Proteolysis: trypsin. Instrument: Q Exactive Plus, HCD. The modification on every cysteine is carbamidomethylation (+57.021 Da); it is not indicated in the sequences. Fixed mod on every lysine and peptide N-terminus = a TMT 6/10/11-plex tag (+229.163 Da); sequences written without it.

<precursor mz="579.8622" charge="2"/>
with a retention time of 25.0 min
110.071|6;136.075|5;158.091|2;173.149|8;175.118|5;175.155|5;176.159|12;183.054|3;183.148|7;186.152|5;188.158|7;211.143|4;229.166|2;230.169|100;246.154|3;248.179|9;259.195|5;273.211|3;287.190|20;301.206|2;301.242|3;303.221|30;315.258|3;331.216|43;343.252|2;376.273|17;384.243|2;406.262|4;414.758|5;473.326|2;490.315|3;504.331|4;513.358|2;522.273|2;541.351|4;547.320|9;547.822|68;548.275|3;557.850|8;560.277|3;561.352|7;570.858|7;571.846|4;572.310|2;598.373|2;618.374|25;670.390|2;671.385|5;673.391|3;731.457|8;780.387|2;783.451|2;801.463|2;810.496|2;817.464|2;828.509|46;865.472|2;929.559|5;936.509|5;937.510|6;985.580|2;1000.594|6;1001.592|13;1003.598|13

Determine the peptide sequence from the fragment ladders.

Given a precursor m/z of 579.8622 and a charge of 2+, the neutral mass equals 1157.710 Da.

Beginning at water plus a proton (19.018), read the y ions from the C-terminus:
y1 376.273: +357.255 = K(+229.16)
y2 504.331: +128.058 = Q
y3 561.352: +57.021 = G
y4 618.374: +57.022 = G
y5 731.457: +113.083 = L/I
y6 828.509: +97.052 = P
Remainder from the last y ion to MH+: 330.21 = T with the terminal +229.16

b fragments, read from the N-terminus, starting with one proton (1.007):
b1 331.216: +330.209 = T with the terminal +229.16
b3 541.351: +210.135 = a gap that fits L/I + P (order open)
b4 598.373: +57.022 = G
b6 783.451: +185.078 = a gap that fits A + N, or G + Q (order open)
Last b ion to MH+ minus water: 357.26 = K(+229.16)

So the match is TPLGGQK, and its mass works out to 1157.717 Da. The mass differences alone cannot distinguish L from I.

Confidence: near certain
Peaks accounted for: tag ion (230.169); y6 (828.509); b1 (331.216); a1 (303.221); y4 (618.374); y1 (376.273); y5 (731.457); p-H2O²⁺ (570.858); y3 (561.352); y6²⁺ (414.758); b3 (541.351); y2 (504.331); b4 (598.373); a3 (513.358); b6 (783.451)